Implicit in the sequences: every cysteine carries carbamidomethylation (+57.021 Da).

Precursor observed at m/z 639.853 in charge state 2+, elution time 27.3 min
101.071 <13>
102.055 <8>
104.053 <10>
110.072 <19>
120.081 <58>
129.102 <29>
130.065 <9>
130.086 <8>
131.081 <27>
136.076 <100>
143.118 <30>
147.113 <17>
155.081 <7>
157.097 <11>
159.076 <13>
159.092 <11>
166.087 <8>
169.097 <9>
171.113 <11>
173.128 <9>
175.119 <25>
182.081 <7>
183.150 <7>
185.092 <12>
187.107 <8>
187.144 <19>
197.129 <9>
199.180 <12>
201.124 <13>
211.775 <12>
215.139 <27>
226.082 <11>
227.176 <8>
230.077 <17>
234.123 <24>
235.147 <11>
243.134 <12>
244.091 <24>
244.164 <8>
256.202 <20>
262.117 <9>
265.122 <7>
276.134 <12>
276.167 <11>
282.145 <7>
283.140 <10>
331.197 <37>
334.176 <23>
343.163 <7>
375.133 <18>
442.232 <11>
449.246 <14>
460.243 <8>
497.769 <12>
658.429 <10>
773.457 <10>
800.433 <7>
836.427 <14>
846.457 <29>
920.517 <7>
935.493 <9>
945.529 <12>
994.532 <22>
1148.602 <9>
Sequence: LGYVSSLVEPSK
Assignment confidence: 0.99
Could also be: none close
PTMs: none
Calculated monoisotopic mass: 1277.6867 Da
Intensity explained: 32%
Bonds covered: 6 of 11
Source protein: Fatty acid synthase subunit beta (FAS1, P07149)
Organism: Saccharomyces cerevisiae
Stretches of unproven order: L1-G2, S5-V8, P10-S11
Fragment annotation:
136.08  imm. Y
331.20  y_3
143.12  a_2
129.10  y_1-18
846.46  y_8
334.18  b_3
147.11  y_1
945.53  y_9
442.23  y_4-18
171.11  b_2
130.09  y_1-17
102.06  imm. E
460.24  y_4

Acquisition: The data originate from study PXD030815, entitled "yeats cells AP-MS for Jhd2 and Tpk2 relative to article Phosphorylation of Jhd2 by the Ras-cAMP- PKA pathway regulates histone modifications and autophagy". The material is from Saccharomyces cerevisiae. Experimental condition: material: affinity-purified protein complexes from cell lysate; medium: YPD rich medium; time: grown to OD600 1.0; extract: anti-FLAG or IgG bead affinity purification, on-bead trypsin digest. Protease for the digest: trypsin. Spectra were acquired by HCD fragmentation; the instrument was Q Exactive HF.